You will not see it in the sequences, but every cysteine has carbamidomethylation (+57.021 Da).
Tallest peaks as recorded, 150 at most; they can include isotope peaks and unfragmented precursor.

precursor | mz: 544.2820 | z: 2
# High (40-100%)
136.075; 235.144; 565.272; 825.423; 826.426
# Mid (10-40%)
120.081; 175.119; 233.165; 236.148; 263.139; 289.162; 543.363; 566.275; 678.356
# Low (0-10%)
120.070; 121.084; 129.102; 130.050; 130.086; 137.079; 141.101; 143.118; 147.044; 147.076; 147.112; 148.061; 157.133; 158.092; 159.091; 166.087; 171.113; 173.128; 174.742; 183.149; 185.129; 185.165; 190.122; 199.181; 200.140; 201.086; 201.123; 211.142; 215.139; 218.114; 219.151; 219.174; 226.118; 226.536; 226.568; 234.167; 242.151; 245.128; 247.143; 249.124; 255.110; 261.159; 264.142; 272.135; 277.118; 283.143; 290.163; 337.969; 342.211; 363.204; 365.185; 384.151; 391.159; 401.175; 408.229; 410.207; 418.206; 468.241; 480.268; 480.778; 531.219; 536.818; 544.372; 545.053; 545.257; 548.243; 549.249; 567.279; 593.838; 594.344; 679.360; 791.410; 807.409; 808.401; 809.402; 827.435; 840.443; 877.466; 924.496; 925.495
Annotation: 175.119 y_1, 289.162 y_2, 418.206 y_3, 565.272 y_4, 283.143 y_4++, 678.356 y_5, 825.423 y_6, 924.496 y_7, 263.139 b_2, 410.207 b_3, 158.092 y_1-NH3, 272.135 y_2-NH3, 401.175 y_3-NH3, 548.243 y_4-NH3, 807.409 y_6-H2O, 808.401 y_6-NH3, 245.128 b_2-H2O, 235.144 a_2, 219.151 internal VF-CO, 233.165 internal FI-CO, 247.143 internal VF, 249.124 internal FE-CO, 261.159 internal FI, 277.118 internal FE, 391.159 internal FEN, 408.229 internal FIF, 120.081 imm(F), 136.075 imm(Y), 121.084 imm(F) iso1, 137.079 imm(Y) iso1, 234.167 internal FI-CO iso1, 236.148 a_2 iso1, 264.142 b_2 iso1, 290.163 y_2 iso1, 549.249 y_4-NH3 iso1, 566.275 y_4 iso1, 567.279 y_4 iso2, 679.360 y_5 iso1, 809.402 y_6-NH3 iso1, 826.426 y_6 iso1, 827.435 y_6 iso2, 925.495 y_7 iso1
Candidate: YVFIFENR - 99%
Elemental formula: C53H74N12O13 | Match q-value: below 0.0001 | Protein's organism: Fervidobacterium pennivorans | Neutral mass: 1086.549 Da

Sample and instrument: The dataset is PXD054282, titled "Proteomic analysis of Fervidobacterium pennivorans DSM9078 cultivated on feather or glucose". The sample originates from Fervidobacterium pennivorans DSM 9078. The sample: strain: DSM 9078; genome: CP003260. enzyme=trypsin. MS used: Orbitrap Exploris 480.